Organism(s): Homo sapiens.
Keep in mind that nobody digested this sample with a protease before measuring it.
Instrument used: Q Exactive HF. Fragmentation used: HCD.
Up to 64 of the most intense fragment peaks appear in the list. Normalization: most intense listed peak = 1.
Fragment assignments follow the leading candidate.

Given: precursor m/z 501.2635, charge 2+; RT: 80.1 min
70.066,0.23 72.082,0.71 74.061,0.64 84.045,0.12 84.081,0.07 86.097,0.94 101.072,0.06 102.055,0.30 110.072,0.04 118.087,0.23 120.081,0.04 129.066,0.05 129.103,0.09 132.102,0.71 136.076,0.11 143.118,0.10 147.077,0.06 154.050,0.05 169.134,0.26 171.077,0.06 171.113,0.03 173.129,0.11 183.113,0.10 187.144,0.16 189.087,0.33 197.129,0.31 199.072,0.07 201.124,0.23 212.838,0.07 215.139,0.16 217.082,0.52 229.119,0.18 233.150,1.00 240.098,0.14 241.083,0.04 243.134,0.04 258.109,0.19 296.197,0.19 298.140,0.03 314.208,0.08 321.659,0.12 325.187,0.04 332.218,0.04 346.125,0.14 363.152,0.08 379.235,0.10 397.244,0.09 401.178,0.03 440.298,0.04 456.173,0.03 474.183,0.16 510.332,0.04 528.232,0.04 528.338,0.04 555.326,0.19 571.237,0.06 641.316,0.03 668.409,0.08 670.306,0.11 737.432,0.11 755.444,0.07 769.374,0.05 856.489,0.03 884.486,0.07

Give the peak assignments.
immonium P: 70.066
immonium V: 72.082
immonium T: 74.061
immonium E-H2O: 84.045
immonium L/I: 86.097
immonium Q: 101.072
immonium E: 102.055
y(1): 132.102
PV-CO internal: 169.134
VT-CO internal: 173.129
VT-H2O internal: 183.113
a(2): 189.087
PV internal: 197.129
b(2)-H2O: 199.072
VT internal: 201.124
y(2)-H2O: 215.139
b(2): 217.082
y(2): 233.150
EQ-H2O internal: 240.098
EQ internal: 258.109
PVV internal: 296.197
y(3)-H2O: 314.208
QPV internal: 325.187
y(3): 332.218
b(3): 346.125
PVVT internal: 397.244
b(4)-H2O: 456.173
b(4): 474.183
y(5)-H2O: 510.332
y(5): 528.338
b(5): 571.237
b(6): 670.306
b(7): 769.374

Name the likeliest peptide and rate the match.
SEEQPVVTL, 99%

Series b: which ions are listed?
b2, b3, b4, b5, b6 and b7.

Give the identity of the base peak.
m/z 233.150 is labelled y(2), which refers to the last 2 residues (TL), charge 1+.

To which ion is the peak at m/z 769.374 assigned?
m/z 769.374 = b(7); the first 7 residues (SEEQPVV), charge 1+.